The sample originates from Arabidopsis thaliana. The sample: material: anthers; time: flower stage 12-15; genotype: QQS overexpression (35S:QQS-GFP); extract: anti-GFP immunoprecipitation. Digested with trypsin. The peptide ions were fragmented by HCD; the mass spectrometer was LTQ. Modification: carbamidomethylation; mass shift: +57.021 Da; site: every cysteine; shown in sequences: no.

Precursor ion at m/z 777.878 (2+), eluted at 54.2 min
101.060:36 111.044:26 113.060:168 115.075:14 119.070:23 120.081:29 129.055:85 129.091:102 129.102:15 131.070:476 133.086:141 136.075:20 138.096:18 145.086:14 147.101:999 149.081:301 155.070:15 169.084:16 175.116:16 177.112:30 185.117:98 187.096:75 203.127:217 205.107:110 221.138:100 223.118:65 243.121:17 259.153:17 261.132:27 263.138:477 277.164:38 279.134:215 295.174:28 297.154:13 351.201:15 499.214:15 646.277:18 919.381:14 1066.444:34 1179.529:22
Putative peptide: FPTANDFGSEIIPF, probability 75%
Observed mass: 1553.741 Da
Fragment matches: 120.081: immonium F, 263.138: y2, 646.277: b6, 919.381: b9-H2O, 1066.444: b10, 1179.529: b11